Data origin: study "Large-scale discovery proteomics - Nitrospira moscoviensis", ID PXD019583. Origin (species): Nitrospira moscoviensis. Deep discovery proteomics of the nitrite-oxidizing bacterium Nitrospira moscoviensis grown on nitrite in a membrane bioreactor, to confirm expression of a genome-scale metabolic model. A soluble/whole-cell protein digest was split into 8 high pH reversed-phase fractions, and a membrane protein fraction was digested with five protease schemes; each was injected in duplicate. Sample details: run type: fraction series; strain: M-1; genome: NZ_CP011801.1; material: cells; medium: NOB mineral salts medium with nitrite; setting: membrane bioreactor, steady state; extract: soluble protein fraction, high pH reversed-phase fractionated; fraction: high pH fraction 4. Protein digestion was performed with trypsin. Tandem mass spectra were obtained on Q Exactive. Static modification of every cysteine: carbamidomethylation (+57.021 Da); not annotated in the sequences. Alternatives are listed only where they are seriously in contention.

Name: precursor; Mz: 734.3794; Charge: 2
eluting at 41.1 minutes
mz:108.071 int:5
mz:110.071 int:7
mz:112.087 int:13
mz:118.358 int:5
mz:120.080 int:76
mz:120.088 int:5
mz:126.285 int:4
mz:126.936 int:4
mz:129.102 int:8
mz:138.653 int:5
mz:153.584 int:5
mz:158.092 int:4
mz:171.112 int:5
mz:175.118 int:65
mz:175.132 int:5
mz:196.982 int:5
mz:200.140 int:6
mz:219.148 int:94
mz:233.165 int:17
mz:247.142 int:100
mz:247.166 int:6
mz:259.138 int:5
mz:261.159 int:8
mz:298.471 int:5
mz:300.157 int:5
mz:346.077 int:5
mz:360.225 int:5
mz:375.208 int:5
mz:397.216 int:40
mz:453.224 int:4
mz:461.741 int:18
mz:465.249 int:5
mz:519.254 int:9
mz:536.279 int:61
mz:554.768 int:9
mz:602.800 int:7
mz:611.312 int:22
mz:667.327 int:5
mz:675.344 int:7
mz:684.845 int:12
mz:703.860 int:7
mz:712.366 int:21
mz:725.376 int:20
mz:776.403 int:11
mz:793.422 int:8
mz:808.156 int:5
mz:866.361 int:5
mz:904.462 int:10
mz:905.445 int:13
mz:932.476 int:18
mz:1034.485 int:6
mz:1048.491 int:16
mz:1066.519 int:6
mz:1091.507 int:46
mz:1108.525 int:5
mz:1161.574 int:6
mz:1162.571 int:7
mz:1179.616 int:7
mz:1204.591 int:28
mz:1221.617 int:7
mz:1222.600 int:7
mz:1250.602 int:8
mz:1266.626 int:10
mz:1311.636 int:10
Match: VFLGEETRPYTR (confidence 0.99)
Mods: none; Molecular formula: C66H102N18O20; Precursor mass error: -5.1 ppm; Intensity explained: 78%; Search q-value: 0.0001; Observed mass: 1466.744 Da; Residues whose order the peaks leave open: G4-E5, T7-R8, P9-T11
Interpreted peaks: imm. R-NH3 (112.087); imm. F (120.080); y1-NH3 (158.092); int. LG (171.112); y1 (175.118); a2 (219.148); int. FL-CO (233.165); b2 (247.142); y2-NH3 (259.138); int. FL (261.159); b3 (360.225); y6 2+ (397.216); y7-NH3 2+ (453.224); y7 2+ (461.741); y4-NH3 (519.254); y4 (536.279); y9 2+ (554.768); y10-NH3 2+ (602.800); y10 2+ (611.312); y5-NH3 (675.344); y11 2+ (684.845); parent-H2O 2+ (725.376); y6-NH3 (776.403); y6 (793.422); y7-H2O (904.462); y7-NH3 (905.445); b8 (932.476); y8-NH3 (1034.485); y9-NH3 (1091.507); y9 (1108.525); y10-NH3 (1204.591); y10 (1221.617)